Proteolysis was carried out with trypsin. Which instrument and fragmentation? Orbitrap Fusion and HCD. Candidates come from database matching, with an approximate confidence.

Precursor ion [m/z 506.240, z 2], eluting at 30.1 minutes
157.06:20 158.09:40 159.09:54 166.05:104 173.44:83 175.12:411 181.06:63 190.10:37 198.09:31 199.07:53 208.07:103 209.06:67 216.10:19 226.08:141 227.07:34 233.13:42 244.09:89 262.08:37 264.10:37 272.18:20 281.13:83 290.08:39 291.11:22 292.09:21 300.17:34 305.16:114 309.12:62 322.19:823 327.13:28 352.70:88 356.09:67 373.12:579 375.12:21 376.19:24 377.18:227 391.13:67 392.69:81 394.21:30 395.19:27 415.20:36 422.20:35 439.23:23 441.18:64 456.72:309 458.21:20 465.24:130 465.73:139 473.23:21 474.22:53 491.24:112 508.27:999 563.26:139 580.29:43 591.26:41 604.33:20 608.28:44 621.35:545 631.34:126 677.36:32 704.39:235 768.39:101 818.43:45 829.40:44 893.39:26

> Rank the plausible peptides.
1. ENM(+15.99)LWFR (confidence 0.99)

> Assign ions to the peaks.
mz,ion
158.09,y1-NH3
159.09,immonium W
175.12,y1
216.10,a2
226.08,b2-H2O
227.07,b2-NH3
244.09,b2
262.08,internal NM(+15.99)
272.18,internal LW-CO
300.17,internal LW
305.16,y2-NH3
322.19,y2
327.13,b3-CH4SO
373.12,b3-H2O
376.19,y5-NH3(2+)
391.13,b3
491.24,y3-NH3
508.27,y3
604.33,y4-NH3
621.35,y4
704.39,y5-CH4SO
768.39,y5
818.43,y6-CH4SO

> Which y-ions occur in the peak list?
y1, y2, y3, y4 and y5.

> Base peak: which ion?
m/z 508.27 is y3: the last 3 residues (WFR), charge 1+.

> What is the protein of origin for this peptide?
Aldehyde-alcohol dehydrogenase (adhE, Q18D77), residues 465 to 471 (other genes whose proteins hold it: 1).

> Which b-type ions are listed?
b2 and b3.